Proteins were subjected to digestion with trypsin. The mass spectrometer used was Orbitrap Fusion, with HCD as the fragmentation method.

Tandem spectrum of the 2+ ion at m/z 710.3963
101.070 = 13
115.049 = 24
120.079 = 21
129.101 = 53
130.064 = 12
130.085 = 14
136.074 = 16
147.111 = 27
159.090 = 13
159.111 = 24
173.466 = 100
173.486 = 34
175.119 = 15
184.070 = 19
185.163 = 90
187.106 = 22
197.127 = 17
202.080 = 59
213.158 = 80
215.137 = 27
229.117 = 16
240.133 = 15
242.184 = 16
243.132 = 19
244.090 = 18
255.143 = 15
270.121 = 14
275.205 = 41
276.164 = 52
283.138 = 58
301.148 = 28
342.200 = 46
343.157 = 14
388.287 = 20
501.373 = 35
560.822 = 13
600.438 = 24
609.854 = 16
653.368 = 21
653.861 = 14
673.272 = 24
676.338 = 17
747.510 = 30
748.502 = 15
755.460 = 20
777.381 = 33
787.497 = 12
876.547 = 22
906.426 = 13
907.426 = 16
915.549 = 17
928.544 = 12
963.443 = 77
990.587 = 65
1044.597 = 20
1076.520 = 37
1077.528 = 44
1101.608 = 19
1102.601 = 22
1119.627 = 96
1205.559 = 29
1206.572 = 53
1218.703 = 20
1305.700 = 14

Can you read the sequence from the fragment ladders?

Precursor: m/z 710.3963; charge: 2+; neutral mass: 1418.778 Da.

y ions: C-terminus first, starting mass water plus a proton (19.018):
y1 147.111: +128.093 = K
y2 275.205: +128.094 = K
y3 388.287: +113.082 = L/I
y4 501.373: +113.086 = L/I
y5 600.438: +99.065 = V
y6 747.510: +147.072 = F
y7 876.547: +129.037 = E
y8 990.587: +114.040 = N
y9 1119.627: +129.040 = E
y10 1218.703: +99.076 = V
Last y -> MH+ (whole peptide): 201.08 = possibly N + S (order not shown)

b series | from N-terminus | start H+ (1.007):
b 115.049: +114.042 = maybe N, or G + G
b 202.080: +87.031 = S
b 301.148: +99.068 = V
b 673.272: +372.124 = a gap (residues unknown)

These singly charged ions give only part of the sequence: [114.042 Da]SVENEFVLLKK. L is written for L/I.

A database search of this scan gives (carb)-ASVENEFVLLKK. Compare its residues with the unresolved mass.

The gap of 114.042 is (carb)-A, calculated 114.043.
Whole peptide: calculated 1418.777 Da, measured 1418.778.

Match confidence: 85%
Marked peaks:
* 147.111 = y1
* 275.205 = y2
* 388.287 = y3
* 501.373 = y4
* 600.438 = y5
* 747.510 = y6
* 876.547 = y7
* 990.587 = y8
* 1119.627 = y9
* 1218.703 = y10
* 609.854 = y10++
* 653.368 = y11++
* 115.049 = b1
* 202.080 = b2
* 301.148 = b3
* 673.272 = b6
* 129.101 = y1-H2O
* 130.085 = y1-NH3
* 1101.608 = y9-H2O
* 1102.601 = y9-NH3
* 184.070 = b2-H2O
* 283.138 = b3-H2O
* 343.157 = internal VEN
* 120.079 = immonium F